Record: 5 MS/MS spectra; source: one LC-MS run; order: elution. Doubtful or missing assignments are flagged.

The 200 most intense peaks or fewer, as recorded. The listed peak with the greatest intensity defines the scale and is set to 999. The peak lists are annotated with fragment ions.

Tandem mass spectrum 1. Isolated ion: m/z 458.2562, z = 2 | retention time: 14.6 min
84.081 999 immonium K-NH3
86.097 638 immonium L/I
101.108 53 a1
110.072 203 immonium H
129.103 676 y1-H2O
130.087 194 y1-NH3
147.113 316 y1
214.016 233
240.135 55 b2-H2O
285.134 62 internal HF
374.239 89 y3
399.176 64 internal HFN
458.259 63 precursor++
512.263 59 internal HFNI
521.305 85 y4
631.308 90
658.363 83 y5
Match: KEHFNIK [90%]
Source protein: Alpha-2-macroglobulin domain-containing protein (DPMN_092858, A0A9D4L237)
Order not fixed by the main ion series: K1-E2, N5-I6

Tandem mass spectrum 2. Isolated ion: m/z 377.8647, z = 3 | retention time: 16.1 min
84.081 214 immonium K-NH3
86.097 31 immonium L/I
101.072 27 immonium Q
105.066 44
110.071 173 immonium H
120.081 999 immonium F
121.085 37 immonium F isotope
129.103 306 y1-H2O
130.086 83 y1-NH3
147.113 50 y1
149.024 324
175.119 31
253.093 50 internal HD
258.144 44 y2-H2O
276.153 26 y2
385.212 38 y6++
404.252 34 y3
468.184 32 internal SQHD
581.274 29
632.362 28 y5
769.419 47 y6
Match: FSQHDIKEK [95%]
Source protein: Calx-beta domain-containing protein (DPMN_106530, A0A9D4K552)
Order not fixed by the main ion series: F1-Q3, D5-I6

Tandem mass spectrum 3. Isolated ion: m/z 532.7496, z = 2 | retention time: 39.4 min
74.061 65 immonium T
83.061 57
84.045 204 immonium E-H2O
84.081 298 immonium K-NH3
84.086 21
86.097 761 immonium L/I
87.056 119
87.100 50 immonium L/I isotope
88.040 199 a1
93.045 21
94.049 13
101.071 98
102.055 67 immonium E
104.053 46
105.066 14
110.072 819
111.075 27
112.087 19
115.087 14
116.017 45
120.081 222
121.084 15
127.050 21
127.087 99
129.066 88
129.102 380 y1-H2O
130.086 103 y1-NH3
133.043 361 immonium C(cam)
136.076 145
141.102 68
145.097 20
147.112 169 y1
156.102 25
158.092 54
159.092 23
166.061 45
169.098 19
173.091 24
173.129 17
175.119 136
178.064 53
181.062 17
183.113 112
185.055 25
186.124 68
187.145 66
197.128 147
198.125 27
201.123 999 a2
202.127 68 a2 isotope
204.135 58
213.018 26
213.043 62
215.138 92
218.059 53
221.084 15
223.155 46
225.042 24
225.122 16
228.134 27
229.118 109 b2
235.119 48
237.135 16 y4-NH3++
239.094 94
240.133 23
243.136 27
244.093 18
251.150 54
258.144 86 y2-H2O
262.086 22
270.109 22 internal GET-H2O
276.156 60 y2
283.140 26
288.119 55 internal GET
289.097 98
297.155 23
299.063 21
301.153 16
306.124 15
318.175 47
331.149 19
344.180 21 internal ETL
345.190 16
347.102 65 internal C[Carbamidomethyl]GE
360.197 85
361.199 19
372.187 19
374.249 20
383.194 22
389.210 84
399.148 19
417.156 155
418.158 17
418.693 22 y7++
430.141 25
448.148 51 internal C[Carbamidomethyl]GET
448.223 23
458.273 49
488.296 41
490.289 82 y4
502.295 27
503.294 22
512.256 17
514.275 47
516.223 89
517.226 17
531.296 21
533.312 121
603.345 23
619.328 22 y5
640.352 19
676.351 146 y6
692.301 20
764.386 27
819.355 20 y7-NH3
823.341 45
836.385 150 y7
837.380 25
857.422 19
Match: DLC[Carbamidomethyl]GETLEK [90%]
Source protein: Aldose 1-epimerase (DPMN_086920, A0A9D4KT75)
Order not fixed by the main ion series: D1-L2, T6-L7

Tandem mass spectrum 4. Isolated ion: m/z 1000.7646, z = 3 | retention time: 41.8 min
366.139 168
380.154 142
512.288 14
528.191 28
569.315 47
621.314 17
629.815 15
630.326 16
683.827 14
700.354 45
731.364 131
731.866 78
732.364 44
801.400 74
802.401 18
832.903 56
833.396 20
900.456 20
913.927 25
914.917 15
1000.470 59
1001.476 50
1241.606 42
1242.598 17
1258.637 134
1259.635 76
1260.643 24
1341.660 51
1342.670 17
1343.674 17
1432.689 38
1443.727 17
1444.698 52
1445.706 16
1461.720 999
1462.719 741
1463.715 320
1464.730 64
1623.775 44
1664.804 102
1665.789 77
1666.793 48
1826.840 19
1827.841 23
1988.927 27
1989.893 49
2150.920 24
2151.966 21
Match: unidentified

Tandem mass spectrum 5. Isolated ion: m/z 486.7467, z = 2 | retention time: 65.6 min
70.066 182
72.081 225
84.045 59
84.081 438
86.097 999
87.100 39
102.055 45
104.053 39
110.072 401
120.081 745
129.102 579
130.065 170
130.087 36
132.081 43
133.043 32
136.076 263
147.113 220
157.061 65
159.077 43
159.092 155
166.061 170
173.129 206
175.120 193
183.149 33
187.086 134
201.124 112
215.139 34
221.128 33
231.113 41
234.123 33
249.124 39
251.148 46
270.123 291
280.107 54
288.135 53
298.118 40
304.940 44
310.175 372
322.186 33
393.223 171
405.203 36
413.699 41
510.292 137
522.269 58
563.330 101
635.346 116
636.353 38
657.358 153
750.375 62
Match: none found

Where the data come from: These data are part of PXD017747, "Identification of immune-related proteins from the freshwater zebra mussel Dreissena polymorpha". Organism(s): Dreissena polymorpha. The proteins were cleaved with trypsin. The peptides were measured on Q Exactive HF.